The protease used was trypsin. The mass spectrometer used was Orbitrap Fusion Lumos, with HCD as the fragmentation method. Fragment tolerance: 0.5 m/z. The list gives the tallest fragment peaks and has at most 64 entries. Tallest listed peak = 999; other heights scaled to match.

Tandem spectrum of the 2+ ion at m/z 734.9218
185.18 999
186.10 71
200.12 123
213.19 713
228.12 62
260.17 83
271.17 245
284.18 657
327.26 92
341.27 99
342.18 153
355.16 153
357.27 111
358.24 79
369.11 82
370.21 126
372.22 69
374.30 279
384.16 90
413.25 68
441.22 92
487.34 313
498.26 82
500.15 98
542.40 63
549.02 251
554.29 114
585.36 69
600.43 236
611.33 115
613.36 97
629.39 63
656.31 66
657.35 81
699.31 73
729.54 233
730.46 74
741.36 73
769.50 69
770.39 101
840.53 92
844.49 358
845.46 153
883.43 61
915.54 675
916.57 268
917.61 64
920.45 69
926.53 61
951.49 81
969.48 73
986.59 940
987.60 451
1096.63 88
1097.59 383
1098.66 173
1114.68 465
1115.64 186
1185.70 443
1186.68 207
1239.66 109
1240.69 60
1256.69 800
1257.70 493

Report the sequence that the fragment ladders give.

Charge 2+ and m/z 734.9218 put the neutral mass of the precursor at 1467.829 Da.

In the y series, reading runs from the C-terminus and begins at water plus a proton (19.018):
y2 260.17: +241.15 = a mass that would fit K/Q + L/I
y3 374.30: +114.13 = N
y4 487.34: +113.04 = L/I
y5 600.43: +113.09 = L/I
y6 729.54: +129.11 = E
y7 844.49: +114.95 = D
y8 915.54: +71.05 = A
y9 986.59: +71.05 = A
y10 1114.68: +128.09 = K/Q
y11 1185.70: +71.02 = A
y12 1256.69: +70.99 = A
Step from the final y ion to the whole peptide (MH+): 212.15 = a mass that would fit D + P, or L/I + V

b-ion series, N-terminus onward, starting at 1.007 (a proton):
b2 213.19: +212.18 = a mass that would fit D + P, or L/I + V
b3 284.18: +70.99 = A
b4 355.16: +70.98 = A
b6 554.29: +199.13 = a mass that would fit A + K/Q

What the steps support is (212.18 Da)AA(K/Q)AADELLN(241.15 Da); they leave the rest open. Read L as L or I.

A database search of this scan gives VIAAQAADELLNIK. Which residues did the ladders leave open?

212.18 Da is VI, whose residues add up to 212.152.
241.15 Da is IK, whose residues add up to 241.179.
Calculated mass 1467.830 Da; observed 1467.829 Da.

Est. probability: 99%
Ion assignments: 185.18 a(2); 213.19 b(2); 260.17 y(2); 284.18 b(3); 327.26 a(4); 355.16 b(4); 357.27 y(3)-NH3; 374.30 y(3); 487.34 y(4); 549.02 y(10)-H2O++; 554.29 b(6); 600.43 y(5); 729.54 y(6); 730.46 y(6) M+1; 844.49 y(7); 845.46 y(7) M+1; 915.54 y(8); 916.57 y(8) M+1; 969.48 y(9)-NH3; 986.59 y(9); 987.60 y(9) M+1; 1096.63 y(10)-H2O; 1097.59 y(10)-NH3; 1098.66 y(10)-NH3 M+1; 1114.68 y(10); 1115.64 y(10) M+1; 1185.70 y(11); 1186.68 y(11) M+1; 1239.66 y(12)-NH3; 1240.69 y(12)-NH3 M+1; 1256.69 y(12); 1257.70 y(12) M+1